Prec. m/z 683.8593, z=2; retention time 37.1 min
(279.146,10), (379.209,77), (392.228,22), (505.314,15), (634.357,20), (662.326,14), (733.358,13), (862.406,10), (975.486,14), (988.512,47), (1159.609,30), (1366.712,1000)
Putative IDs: no reliable match

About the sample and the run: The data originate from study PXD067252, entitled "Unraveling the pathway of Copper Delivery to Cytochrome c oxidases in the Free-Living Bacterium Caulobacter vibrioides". The sample analysed here came from Caulobacter vibrioides NA1000. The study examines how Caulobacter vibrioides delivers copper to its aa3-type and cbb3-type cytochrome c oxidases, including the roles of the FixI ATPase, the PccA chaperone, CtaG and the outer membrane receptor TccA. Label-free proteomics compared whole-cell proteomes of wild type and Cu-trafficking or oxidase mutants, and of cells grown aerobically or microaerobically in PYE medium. Enzymatic digestion was performed using trypsin. The mass spectrometer was timsTOF Pro.